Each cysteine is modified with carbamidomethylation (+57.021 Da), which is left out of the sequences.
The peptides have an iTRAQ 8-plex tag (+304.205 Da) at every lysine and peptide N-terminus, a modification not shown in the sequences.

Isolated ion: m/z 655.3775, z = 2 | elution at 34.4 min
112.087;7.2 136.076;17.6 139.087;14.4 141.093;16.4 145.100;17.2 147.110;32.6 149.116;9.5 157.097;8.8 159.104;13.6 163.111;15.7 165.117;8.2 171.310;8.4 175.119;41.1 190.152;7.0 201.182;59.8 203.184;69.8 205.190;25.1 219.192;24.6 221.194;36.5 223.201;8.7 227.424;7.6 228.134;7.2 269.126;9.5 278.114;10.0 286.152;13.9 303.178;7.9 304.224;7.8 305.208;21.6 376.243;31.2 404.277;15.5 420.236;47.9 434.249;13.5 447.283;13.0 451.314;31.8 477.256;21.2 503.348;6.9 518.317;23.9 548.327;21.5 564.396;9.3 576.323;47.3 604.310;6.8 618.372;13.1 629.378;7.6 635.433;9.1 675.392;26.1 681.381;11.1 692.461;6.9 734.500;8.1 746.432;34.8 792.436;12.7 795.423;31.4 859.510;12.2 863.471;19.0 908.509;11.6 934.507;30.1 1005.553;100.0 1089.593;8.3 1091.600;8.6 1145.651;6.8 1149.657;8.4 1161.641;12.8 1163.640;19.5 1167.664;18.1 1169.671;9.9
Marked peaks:
- imm(R-NH3), 112.087
- imm(Y), 136.076
- y1, 175.119
- y2-NH3, 286.152
- y2, 303.178
- cleaved tag, 305.208
- b1, 376.243
- b2, 447.283
- b3, 518.317
- y5, 629.378
- b4, 681.381
- y6, 792.436
- b5, 795.423
- y7, 863.471
- b6, 908.509
- y8, 934.507
Shortlist:
1. AAAYNLVQR - secure
Modified residues: only the fixed ones
Elemental formula: C51[13C]7H96N17[15N]O16
Precursor error: -4.0 ppm
Neutral mass: 1308.740 Da
Residues whose order the peaks leave open: none

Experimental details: Source organism: Capra hircus. Sample details: strain: Anhui white goat; material: ovary; itraq mix: prepubertal and pubertal ovaries. The protein sample was treated with trypsin for digestion. The experiment used Q Exactive HF as its mass spectrometer.